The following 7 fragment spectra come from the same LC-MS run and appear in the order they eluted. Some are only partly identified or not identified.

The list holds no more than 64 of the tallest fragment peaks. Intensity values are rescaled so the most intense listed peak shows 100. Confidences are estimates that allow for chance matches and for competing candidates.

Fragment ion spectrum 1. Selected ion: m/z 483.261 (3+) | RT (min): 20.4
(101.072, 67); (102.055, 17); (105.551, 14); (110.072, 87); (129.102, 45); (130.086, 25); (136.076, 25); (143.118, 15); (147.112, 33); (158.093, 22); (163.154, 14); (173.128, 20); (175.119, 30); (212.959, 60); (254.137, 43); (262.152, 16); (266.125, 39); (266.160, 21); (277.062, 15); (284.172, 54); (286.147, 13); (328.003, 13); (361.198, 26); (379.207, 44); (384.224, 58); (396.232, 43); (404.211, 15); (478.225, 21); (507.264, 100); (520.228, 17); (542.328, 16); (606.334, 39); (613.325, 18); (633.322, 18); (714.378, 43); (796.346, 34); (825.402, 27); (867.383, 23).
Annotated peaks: 147.112 -> y1 +K, 284.172 -> y2 +H, 613.325 -> y5 +ESL, 714.378 -> y6 +T, 266.125 -> b2 +HQ, 379.207 -> b3 +L, 507.264 -> b4 +Q, 254.137 -> b4^2, 606.334 -> b5 +V, 129.102 -> y1-H2O, 130.086 -> y1-NH3, 266.160 -> y2-H2O, 825.402 -> y7-NH3, 361.198 -> b3-H2O, 101.072 -> imm(Q), 102.055 -> imm(E), 110.072 -> imm(H)
Sequences that fit:
- HQLQVQTESLHK 99%
Calculated monoisotopic mass: 1446.7579 Da | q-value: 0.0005 | Order taken from the database: H1-Q2, E8-L10

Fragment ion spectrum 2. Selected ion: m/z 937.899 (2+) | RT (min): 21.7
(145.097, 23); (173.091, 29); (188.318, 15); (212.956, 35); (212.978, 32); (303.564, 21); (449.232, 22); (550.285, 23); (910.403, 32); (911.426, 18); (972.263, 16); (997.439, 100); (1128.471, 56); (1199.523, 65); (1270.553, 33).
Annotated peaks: 449.232 -> y5, 550.285 -> y6 +T, 910.403 -> y10, 997.439 -> y11 +S, 1128.471 -> y12 +M, 1199.523 -> y13 +A, 1270.553 -> y14 +A, 173.091 -> b2 +TA, 145.097 -> a2
Sequences that fit:
- TAEDSTAAMSSDSATGSSAK 90%
Calculated monoisotopic mass: 1873.7847 Da | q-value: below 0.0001 | Order taken from the database: T1-A2, E3-T6, S11-A14, G16-K20

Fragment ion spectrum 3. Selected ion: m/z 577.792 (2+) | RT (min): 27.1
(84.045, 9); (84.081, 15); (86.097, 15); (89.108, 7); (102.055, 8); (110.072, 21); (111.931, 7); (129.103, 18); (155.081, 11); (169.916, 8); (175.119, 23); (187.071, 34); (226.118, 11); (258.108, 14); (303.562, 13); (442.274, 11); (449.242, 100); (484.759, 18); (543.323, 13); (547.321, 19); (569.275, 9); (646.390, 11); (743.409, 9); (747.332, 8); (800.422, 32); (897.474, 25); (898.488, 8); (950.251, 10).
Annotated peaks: 175.119 -> y1 +R, 442.274 -> y4 +PGL, 543.323 -> y5 +T, 743.409 -> y7 +AE, 800.422 -> y8 +G, 897.474 -> y9 +P, 449.242 -> y9^2, 484.759 -> y10^2 +A, 187.071 -> b2 +GE, 258.108 -> b3 +A, 569.275 -> precursor-NH3^2, 155.081 -> internal PG, 226.118 -> internal APG, 84.045 -> imm(E-H2O), 86.097 -> imm(L/I), 102.055 -> imm(E)
Sequences that fit:
- GEAPGAETPGLR 99%
Calculated monoisotopic mass: 1153.5728 Da | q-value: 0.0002 | Order taken from the database: G1-E2, A6-E7, P9-L11

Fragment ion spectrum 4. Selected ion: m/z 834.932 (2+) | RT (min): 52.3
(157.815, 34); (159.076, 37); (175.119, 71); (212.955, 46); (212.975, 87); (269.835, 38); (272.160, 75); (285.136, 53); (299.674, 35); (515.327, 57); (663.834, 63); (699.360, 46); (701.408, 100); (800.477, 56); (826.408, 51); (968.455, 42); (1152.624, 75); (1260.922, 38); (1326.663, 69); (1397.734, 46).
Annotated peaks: 175.119 -> y1 +R, 515.327 -> y4 +LLN, 701.408 -> y5 +W, 800.477 -> y6 +V, 1152.624 -> y9 +TNH, 1326.663 -> y10 +C[+71.0371], 663.834 -> y10^2, 1397.734 -> y11 +A, 699.360 -> y11^2, 159.076 -> b2 +SA, 272.160 -> b3 +L, 968.455 -> b9, 826.408 -> precursor-NH3^2
Sequences that fit:
- SALAC[+71.0371]TNHVWLLNR 99%
Calculated monoisotopic mass: 1667.8566 Da | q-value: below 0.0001 | Order taken from the database: S1-A2, T6-H8, L11-N13

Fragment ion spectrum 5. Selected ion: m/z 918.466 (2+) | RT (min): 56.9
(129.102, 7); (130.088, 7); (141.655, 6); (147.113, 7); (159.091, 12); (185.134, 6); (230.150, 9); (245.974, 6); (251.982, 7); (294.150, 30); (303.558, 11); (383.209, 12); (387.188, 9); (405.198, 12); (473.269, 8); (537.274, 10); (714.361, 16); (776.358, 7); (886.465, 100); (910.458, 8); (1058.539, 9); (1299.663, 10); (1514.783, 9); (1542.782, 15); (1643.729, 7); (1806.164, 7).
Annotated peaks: 147.113 -> y1 +K, 294.150 -> y2 +M[+15.9949], 537.274 -> y5 +GSV, 714.361 -> b6, 1299.663 -> b11, 1542.782 -> b14 +GSV, 129.102 -> y1-H2O, 130.088 -> y1-NH3, 230.150 -> y2-CH4SO, 473.269 -> y5-CH4SO, 1514.783 -> a14, 886.465 -> precursor-CH4SO^2, 387.188 -> internal IEGS
Sequences that fit:
- TIRPMDIETIEGSVM[+15.9949]K 90%
Calculated monoisotopic mass: 1834.9169 Da | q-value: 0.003 | Order taken from the database: T1-D6, I7-E11, G12-V14

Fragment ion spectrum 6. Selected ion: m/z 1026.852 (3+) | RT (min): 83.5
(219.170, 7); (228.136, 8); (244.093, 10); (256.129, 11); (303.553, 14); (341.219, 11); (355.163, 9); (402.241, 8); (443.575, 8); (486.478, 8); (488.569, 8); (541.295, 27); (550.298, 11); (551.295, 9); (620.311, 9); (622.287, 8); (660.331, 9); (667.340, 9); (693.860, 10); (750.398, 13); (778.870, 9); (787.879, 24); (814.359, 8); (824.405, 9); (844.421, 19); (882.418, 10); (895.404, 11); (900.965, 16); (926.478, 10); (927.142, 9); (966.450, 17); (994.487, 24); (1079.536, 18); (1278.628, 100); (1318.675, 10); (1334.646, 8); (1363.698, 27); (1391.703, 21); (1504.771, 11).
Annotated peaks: 882.418 -> y8, 1278.628 -> y12, 1391.703 -> y13 +L, 1504.771 -> y14 +L, 926.478 -> y25^3, 787.879 -> b14^2, 844.421 -> b15^2 +L, 900.965 -> b16^2 +L, 778.870 -> b14-H2O^2
Sequences that fit:
- DSVPQEHFLPSLSHLLPALDYLEGSSAR 60%

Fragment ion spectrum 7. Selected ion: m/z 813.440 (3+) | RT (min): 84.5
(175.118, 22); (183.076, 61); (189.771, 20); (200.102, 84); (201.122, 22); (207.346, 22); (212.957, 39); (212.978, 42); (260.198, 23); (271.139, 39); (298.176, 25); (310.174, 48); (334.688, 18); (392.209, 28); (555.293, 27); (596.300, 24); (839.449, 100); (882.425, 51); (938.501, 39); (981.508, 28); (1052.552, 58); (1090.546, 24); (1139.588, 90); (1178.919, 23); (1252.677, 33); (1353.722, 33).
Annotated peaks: 310.174 -> y2 +YK, 839.449 -> y7, 1052.552 -> y9 +NV, 1139.588 -> y10 +S, 1252.677 -> y11 +L, 1353.722 -> y12 +T, 200.102 -> b2 +AQ, 271.139 -> b3 +A, 183.076 -> b2-NH3, 596.300 -> b6-H2O, 201.122 -> internal LS
Sequences that fit:
- AQAETIVSALTTLSNVSLDTIYK 90%
Calculated monoisotopic mass: 2437.2952 Da | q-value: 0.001 | Order taken from the database: A1-Q2, E4-T11, N15-V16, S17-I21, Y22-K23

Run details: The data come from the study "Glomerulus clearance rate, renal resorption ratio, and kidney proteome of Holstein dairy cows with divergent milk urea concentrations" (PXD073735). Species of origin: Bos taurus. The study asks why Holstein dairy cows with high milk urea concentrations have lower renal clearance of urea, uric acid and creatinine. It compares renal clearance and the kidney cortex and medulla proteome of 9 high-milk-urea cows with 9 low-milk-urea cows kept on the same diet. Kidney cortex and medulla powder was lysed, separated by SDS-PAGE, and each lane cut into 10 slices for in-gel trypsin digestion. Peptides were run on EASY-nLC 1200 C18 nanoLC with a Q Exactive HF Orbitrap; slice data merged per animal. Conditions of this sample: strain: German Holstein; material: kidney cortex and medulla; medium: total mixed ration, 15% crude protein. Digested with trypsin. The data come from Q Exactive HF.